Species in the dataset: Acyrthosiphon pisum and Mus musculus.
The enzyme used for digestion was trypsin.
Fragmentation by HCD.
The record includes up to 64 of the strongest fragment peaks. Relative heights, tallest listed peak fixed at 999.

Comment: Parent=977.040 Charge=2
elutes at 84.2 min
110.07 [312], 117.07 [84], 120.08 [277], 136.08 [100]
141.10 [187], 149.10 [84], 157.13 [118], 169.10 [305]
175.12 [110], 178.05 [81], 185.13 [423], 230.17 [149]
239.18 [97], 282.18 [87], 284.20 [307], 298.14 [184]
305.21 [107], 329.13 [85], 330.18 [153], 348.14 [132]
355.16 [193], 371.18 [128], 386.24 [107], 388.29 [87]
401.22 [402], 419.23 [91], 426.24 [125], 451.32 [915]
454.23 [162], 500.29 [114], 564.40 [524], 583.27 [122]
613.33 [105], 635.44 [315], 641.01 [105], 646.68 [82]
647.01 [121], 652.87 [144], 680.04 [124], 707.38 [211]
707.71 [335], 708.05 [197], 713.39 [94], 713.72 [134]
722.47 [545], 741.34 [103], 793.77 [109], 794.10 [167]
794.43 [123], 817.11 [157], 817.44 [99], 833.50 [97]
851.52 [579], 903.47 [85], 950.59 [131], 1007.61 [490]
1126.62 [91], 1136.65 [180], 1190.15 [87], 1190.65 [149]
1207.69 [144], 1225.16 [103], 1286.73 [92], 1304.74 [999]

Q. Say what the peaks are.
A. {"120.08": "immonium F", "141.10": "internal PA-28", "157.13": "a2", "169.10": "internal PA", "185.13": "b2", "284.20": "b3", "298.14": "internal PAE", "305.21": "tag ion", "355.16": "internal PAEG", "451.32": "y1", "454.23": "internal PAEGV", "564.40": "y2", "583.27": "internal PAEGVE", "635.44": "y3", "652.87": "y10^2+", "722.47": "y4", "833.50": "y5-18", "851.52": "y5", "950.59": "y6", "1007.61": "y7", "1136.65": "y8", "1207.69": "y9", "1286.73": "y10-18", "1304.74": "y10"}

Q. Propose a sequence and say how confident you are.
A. IAVMSFPAEGVESAIK[TMTpro], 99%

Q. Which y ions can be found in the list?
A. y1, y2, y3, y4, y5, y6, y7, y8, y9 and y10.

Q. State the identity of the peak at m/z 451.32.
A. For m/z 451.32, the assignment is y1: the last residue (K), charge 1+.

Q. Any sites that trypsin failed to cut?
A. Zero missed sites.